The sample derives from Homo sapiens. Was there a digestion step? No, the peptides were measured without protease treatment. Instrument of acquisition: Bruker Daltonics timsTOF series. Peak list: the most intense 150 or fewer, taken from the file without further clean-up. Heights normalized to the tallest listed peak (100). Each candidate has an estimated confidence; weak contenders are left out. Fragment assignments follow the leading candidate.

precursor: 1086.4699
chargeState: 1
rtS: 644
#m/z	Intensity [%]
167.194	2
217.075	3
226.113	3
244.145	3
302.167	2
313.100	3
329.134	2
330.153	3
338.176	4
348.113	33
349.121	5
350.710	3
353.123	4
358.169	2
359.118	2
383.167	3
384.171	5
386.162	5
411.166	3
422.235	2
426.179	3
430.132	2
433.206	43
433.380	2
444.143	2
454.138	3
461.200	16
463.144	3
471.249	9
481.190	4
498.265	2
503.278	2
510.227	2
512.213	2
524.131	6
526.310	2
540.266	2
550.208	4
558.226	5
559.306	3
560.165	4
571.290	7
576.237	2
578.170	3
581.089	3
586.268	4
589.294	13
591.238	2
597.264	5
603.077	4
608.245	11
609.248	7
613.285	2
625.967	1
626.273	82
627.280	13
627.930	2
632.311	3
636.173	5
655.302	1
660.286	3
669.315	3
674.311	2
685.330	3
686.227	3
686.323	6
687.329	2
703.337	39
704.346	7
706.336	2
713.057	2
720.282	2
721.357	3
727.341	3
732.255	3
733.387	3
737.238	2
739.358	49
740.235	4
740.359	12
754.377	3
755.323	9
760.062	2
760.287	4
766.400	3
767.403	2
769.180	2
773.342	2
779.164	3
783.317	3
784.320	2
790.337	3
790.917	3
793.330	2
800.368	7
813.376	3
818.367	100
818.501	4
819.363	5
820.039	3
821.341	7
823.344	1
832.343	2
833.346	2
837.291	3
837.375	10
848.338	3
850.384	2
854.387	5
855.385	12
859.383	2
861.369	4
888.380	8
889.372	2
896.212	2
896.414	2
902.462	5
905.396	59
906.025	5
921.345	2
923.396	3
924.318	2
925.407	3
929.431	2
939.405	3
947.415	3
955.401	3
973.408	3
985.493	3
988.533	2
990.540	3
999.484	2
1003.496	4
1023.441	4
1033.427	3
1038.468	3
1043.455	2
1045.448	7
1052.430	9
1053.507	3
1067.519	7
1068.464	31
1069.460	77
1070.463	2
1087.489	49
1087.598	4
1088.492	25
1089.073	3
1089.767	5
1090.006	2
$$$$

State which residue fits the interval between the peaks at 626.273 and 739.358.
The spacing comes out at 113.085. That corresponds to leucine or isoleucine (L/I), residue mass 113.084.

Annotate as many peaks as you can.
y5 = 626.273, y6 = 739.358, y7 = 854.387, b3 = 348.113, b4 = 461.200, b5 = 589.294, b6 = 703.337, b7 = 818.367, b8 = 905.396, y6-H2O = 721.357, y7-NH3 = 837.375, b5-H2O = 571.290, b6-H2O = 685.330, b6-NH3 = 686.323, b7-H2O = 800.368, b8-NH3 = 888.380, a4 = 433.206, precursor-H2O = 1068.464, precursor-NH3 = 1069.460, int KND = 358.169, int DIKN = 471.249, b3 isotope = 349.121, y5 isotope = 627.280, b6-NH3 isotope = 687.329, b6 isotope = 704.346, y6 isotope = 740.359, b7 isotope = 819.363, b8-NH3 isotope = 889.372, precursor-NH3 isotope = 1070.463

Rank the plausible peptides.
* MTDIKNDSY [secure, 99%]

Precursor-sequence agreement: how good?
The calculated m/z equals 1086.4772; accordingly, the error equals -6.7 ppm.